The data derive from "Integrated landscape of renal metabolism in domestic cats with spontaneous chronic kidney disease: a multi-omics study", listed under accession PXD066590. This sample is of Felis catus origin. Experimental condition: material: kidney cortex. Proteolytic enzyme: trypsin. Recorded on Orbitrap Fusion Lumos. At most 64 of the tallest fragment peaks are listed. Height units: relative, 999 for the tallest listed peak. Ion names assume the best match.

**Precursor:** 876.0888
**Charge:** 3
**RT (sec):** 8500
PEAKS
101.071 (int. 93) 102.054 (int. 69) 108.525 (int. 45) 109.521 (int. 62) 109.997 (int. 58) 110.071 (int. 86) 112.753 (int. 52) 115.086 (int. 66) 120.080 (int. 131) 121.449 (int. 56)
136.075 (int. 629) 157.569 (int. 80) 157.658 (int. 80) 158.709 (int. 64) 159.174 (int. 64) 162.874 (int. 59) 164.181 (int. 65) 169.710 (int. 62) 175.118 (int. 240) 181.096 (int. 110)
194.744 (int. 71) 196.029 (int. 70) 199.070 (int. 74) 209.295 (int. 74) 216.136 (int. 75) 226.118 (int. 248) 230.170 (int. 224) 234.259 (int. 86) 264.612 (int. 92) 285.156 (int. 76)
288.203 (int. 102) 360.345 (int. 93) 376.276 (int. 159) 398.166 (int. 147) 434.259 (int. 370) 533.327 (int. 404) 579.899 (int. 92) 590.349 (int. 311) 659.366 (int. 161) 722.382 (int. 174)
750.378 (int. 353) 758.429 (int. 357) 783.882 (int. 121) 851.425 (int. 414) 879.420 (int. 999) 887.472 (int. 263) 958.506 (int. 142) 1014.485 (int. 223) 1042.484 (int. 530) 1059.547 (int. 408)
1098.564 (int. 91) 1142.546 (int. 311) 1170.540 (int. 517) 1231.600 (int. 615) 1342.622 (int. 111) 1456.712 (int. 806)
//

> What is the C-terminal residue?
R, arginine.

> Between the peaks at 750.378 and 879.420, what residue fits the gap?
Subtraction gives 129.042, which matches the residue mass of glutamate (E) (129.043).

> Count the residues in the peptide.
21 residues in total.

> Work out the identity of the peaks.
* 175.12 = y1 +R
* 288.20 = y2 +L
* 758.43 = y6
* 887.47 = y7 +E
* 958.51 = y8 +A
* 1059.55 = y9 +T
* 1231.60 = y11 +GD
* 1456.71 = y13 +PQ
* 434.26 = b2 +[TMT6plex]-GF
* 533.33 = b3 +V
* 590.35 = b4 +G
* 750.38 = b5 +C[Carbamidomethyl]
* 879.42 = b6 +E
* 1042.48 = b7 +Y
* 1170.54 = b8 +Q
* 783.88 = y14-18^2
* 722.38 = a5
* 851.43 = a6
* 1014.49 = a7
* 1142.55 = a8
* 226.12 = internal QP
* 285.16 = internal GLN
* 398.17 = internal PQGD
* 101.07 = imm. Q
* 102.05 = imm. E
* 120.08 = imm. F
* 136.08 = imm. Y
* 230.17 = cleaved tag

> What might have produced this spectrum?
[TMT6plex]-GFVGC[Carbamidomethyl]EYQPQGDTAEGLNWLR [firm, 99%]

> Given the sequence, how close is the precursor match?
Error -1.5 ppm vs. calculated m/z 876.0901.

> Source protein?
Hydroxypyruvate isomerase (putative) (HYI, A0ABI8AF89), residues 330 to 350.

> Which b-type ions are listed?
b2, b3, b4, b5, b6, b7 and b8.